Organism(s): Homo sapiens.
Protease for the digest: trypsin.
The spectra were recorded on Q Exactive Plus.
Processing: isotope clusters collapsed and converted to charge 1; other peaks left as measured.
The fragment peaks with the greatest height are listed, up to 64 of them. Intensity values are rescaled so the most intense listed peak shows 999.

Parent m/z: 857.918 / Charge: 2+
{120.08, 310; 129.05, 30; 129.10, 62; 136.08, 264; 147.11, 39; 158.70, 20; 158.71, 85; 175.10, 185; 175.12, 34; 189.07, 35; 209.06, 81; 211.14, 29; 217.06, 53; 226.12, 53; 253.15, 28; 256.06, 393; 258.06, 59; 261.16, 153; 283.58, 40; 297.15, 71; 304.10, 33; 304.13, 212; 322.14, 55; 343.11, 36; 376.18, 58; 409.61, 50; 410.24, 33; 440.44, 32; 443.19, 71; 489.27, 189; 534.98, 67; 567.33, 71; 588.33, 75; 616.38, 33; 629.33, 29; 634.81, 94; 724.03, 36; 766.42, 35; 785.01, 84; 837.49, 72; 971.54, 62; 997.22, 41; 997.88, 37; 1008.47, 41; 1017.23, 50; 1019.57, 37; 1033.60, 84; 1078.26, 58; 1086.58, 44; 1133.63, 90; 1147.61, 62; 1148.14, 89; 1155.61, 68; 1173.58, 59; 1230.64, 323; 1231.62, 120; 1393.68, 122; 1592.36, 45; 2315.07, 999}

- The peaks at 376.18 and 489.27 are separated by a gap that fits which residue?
  The gap amounts to 113.09; the matching residue is leucine or isoleucine (L/I) at residue mass 113.08.

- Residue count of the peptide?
  16 residues.

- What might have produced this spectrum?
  {"SSFYGSDIGNVVLDNK": "99%"}

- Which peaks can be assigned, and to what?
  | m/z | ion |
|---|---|
| 120.08 | imm F |
| 129.10 | y_1-H2O |
| 136.08 | imm Y |
| 147.11 | y_1 |
| 261.16 | y_2 |
| 304.13 | b_3-H2O |
| 322.14 | b_3 |
| 376.18 | y_3 |
| 489.27 | y_4 |
| 588.33 | y_5 |
| 971.54 | y_9 |
| 1086.58 | y_10 |
| 1155.61 | y_11-H2O |
| 1230.64 | y_12 |
| 1393.68 | y_13 |